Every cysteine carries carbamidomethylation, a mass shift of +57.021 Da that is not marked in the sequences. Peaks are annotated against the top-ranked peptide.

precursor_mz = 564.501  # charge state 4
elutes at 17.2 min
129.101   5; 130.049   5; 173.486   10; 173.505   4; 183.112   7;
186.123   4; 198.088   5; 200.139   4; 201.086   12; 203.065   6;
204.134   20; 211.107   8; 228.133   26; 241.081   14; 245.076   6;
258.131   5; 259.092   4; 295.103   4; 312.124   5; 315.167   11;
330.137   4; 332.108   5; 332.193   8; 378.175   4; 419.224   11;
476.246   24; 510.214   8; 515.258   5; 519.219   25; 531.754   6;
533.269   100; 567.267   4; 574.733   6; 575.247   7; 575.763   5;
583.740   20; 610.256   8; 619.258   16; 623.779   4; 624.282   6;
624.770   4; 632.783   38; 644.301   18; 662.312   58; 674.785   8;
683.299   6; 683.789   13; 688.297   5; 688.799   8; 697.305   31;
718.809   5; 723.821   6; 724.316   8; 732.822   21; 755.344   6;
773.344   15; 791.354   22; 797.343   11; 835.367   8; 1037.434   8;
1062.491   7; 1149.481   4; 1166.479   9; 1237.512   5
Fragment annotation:
y2 204.134
y3 332.193
y4 419.224
y5 476.246
y6 533.269
y7 662.312
y8 791.354
b2 228.133
b10 1062.491
b10^2+ 531.754
b12^2+ 632.783
b13^2+ 697.305
b14^2+ 732.822
b15^2+ 797.343
y1-18 129.101
y2-18 186.123
y3-17 315.167
y6-18 515.258
y6-18^2+ 258.131
y7-18 644.301
y8-18 773.344
b2-17 211.107
b12-18^2+ 623.779
b13-18^2+ 688.297
b14-18^2+ 723.821
b14-17^2+ 724.316
a2 200.139
internal EA 201.086
internal SD 203.065
internal EE-18 241.081
internal DE 245.076
internal EE 259.092
internal SDE 332.108
b12-18^2+ isotope 624.282
b13-18^2+ isotope 688.799
Suggested sequence: LNPHKDNDGASDEAEEGGSQGK
Chance of being right: 99%
Calculated monoisotopic mass: 2253.9734 Da
Bonds covered: 11 of 21
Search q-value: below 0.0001
Observed mass: 2253.975 Da
Order not fixed by the main ion series: L1-N2, P3-A10, S11-D12, G21-K22

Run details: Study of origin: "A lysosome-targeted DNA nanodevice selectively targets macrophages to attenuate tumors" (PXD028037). The sample comes from Mus musculus. The protease here was trypsin. Measured on Orbitrap Fusion Lumos (HCD).